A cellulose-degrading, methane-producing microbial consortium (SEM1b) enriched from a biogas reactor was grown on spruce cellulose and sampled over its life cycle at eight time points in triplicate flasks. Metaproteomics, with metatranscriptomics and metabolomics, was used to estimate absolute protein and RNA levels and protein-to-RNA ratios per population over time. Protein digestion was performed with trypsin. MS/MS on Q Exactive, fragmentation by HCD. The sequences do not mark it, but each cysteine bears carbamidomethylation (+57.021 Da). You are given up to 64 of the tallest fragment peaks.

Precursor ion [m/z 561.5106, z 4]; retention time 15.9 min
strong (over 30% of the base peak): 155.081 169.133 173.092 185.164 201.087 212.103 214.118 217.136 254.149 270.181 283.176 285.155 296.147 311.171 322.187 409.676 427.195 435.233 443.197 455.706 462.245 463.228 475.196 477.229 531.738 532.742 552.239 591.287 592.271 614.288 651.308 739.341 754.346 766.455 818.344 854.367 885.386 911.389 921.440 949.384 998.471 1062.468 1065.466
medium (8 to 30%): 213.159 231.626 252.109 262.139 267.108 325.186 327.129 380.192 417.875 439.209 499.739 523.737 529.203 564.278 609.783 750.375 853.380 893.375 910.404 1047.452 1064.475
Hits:
1. QTIHEFDGPGVIMGM(ox)HNTDK (prob. 0.90)
Mods: oxidation on M15 | Calculated monoisotopic mass: 2242.0147 Da | Mass error: -0.6 ppm | Share of listed intensity explained: 74% | Backbone bonds with an ion: 8 of 19 | Source protein: Isocitrate dehydrogenase [NADP] (Cthe_0285, A3DC45) | Location: 166-185 | Taxon: Acetivibrio thermocellus
Identified fragments: 155.081 GP internal, 173.092 y3-H2O 2+, 185.164 VI-CO internal, 212.103 b2-H2O, 213.159 VI internal, 231.626 b4-H2O 2+, 252.109 HN internal, 254.149 PGV internal, 262.139 y2, 267.108 HE internal, 270.181 GVI internal, 296.147 b5-H2O 2+, 311.171 GPGV internal, 325.186 b3-H2O, 327.129 DGPG internal, 380.192 IHE internal, 409.676 y7 2+, 427.195 b7-H2O 2+, 439.209 y12 3+, 443.197 y8-CH4SO 2+, 455.706 b8-H2O 2+, 462.245 b4-H2O, 463.228 b4-NH3, 475.196 y8 2+, 477.229 y4, 499.739 y9-CH4SO 2+, 529.203 HEFD internal, 531.738 y9 2+, 532.742 b10-H2O 2+, 591.287 b11 2+, 592.271 b5-NH3, 609.783 y11 2+, 614.288 y5, 739.341 b6-NH3, 754.346 y7-CH4SO, 818.344 y7, 853.380 b7-H2O, 854.367 b7-NH3, 885.386 y8-CH4SO, 910.404 b8-H2O, 911.389 b8-NH3, 949.384 y8, 998.471 y9-CH4SO, 1062.468 y9, 1064.475 b10-H2O, 1065.466 b10-NH3